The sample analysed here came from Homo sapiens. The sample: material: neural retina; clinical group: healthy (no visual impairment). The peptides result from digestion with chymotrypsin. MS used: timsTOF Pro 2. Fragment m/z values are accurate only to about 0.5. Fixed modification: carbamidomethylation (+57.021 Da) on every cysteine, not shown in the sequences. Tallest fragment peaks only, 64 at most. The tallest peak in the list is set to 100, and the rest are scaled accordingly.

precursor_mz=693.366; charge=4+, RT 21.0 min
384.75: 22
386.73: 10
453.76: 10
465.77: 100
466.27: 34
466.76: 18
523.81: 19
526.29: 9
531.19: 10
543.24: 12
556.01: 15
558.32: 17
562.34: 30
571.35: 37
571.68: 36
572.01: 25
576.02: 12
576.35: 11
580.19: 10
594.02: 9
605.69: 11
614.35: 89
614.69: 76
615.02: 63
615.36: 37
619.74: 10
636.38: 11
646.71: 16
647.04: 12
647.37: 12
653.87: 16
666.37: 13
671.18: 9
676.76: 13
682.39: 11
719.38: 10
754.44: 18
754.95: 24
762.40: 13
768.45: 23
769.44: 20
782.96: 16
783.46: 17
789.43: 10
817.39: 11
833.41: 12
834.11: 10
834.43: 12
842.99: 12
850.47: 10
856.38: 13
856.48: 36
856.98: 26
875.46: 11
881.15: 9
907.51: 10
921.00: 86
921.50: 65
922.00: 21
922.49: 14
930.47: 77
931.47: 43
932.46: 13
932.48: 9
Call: DGRTKPIPKKGTVEGFEPADNKCLL
Match confidence: 99%
Other candidates: nothing close
Monoisotopic mass: 2769.4483 Da; Bond coverage: 9 of 24; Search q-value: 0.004; From protein: Signal recognition particle 14 kDa protein (SRP14, P37108); Taxon: Homo sapiens; Observed mass: 2769.435 Da
Interpreted peaks:
384.75: 22 <b7(2+)>
386.73: 10 <unassigned>
453.76: 10 <unassigned>
465.77: 100 <y8(2+)>
466.27: 34 <unassigned>
466.76: 18 <unassigned>
523.81: 19 <unassigned>
526.29: 9 <unassigned>
531.19: 10 <unassigned>
543.24: 12 <unassigned>
556.01: 15 <unassigned>
558.32: 17 <b5>
562.34: 30 <unassigned>
571.35: 37 <b16(3+)>
571.68: 36 <unassigned>
572.01: 25 <unassigned>
576.02: 12 <unassigned>
576.35: 11 <unassigned>
580.19: 10 <unassigned>
594.02: 9 <unassigned>
605.69: 11 <unassigned>
614.35: 89 <b17(3+)>
614.69: 76 <unassigned>
615.02: 63 <unassigned>
615.36: 37 <unassigned>
619.74: 10 <unassigned>
636.38: 11 <unassigned>
646.71: 16 <unassigned>
647.04: 12 <unassigned>
647.37: 12 <y5>
653.87: 16 <unassigned>
666.37: 13 <unassigned>
671.18: 9 <unassigned>
676.76: 13 <unassigned>
682.39: 11 <unassigned>
719.38: 10 <unassigned>
754.44: 18 <b14(2+)>
754.95: 24 <unassigned>
762.40: 13 <y6>
768.45: 23 <b7>
769.44: 20 <unassigned>
782.96: 16 <b15(2+)>
783.46: 17 <unassigned>
789.43: 10 <unassigned>
817.39: 11 <unassigned>
833.41: 12 <y7>
834.11: 10 <unassigned>
834.43: 12 <unassigned>
842.99: 12 <unassigned>
850.47: 10 <unassigned>
856.38: 13 <unassigned>
856.48: 36 <b16(2+)>
856.98: 26 <unassigned>
875.46: 11 <unassigned>
881.15: 9 <unassigned>
907.51: 10 <unassigned>
921.00: 86 <b17(2+)>
921.50: 65 <unassigned>
922.00: 21 <unassigned>
922.49: 14 <unassigned>
930.47: 77 <y8>
931.47: 43 <y8 M+1>
932.46: 13 <unassigned>
932.48: 9 <unassigned>